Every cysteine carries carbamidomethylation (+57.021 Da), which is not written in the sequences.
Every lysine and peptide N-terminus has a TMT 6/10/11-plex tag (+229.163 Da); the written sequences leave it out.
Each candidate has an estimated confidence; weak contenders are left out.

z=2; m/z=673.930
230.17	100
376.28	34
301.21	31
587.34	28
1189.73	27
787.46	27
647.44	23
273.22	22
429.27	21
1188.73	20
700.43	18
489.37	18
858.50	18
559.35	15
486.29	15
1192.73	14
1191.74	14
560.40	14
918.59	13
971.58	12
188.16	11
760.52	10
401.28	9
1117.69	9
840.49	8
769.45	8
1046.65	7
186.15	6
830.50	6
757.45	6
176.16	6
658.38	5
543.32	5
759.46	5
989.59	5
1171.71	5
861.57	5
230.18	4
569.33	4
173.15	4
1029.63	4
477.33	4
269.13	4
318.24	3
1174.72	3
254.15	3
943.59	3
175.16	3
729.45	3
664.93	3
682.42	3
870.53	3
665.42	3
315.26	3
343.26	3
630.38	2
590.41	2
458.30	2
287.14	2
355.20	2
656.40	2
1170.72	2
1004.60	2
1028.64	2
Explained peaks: 230.17 intact tag | 376.28 y(1)+ | 301.21 b(1)+ | 587.34 b(4)+ | 787.46 b(6)+ | 647.44 y(4)+ | 273.22 a(1)+ | 429.27 b(2)+ | 700.43 b(5)+ | 489.37 y(2)+ | 858.50 b(7)+ | 559.35 a(4)+ | 486.29 b(3)+ | 560.40 y(3)+ | 918.59 y(7)+ | 971.58 b(8)+ | 760.52 y(5)+ | 401.28 a(2)+ | 840.49 b(7)-H2O+ | 769.45 b(6)-H2O+ | 1046.65 y(8)+ | 830.50 a(7)+ | 759.46 a(6)+ | 861.57 y(6)+ | 569.33 b(4)-H2O+ | 1029.63 y(8)-NH3+ | 269.13 int. QGT-H2O | 943.59 a(8)+ | 664.93 precursor-H2O++ | 682.42 b(5)-H2O+ | 665.42 precursor-NH3++ | 458.30 a(3)+ | 287.14 int. QGT | 1028.64 y(8)-H2O+
Sequences that fit:
* AQGTLSALK 99%
Calculated mass: 1345.8335 Da | Cleavages seen: 8 of 8 | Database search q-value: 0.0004 | Protein: Cobyric acid synthase (cobQ, B8G242) | Location: 100-108 | Taxon: Desulfitobacterium hafniense | Observed mass: 1345.845 Da

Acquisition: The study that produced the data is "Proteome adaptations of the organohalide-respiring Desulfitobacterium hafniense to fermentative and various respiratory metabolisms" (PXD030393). Sample: Desulfitobacterium hafniense DCB-2. Sample details: strain: DCB-2; material: cells; extract: OFF-Gel peptide fraction; fraction: 12. The enzyme used for digestion was trypsin. Run on Orbitrap Fusion Lumos, fragmented with HCD.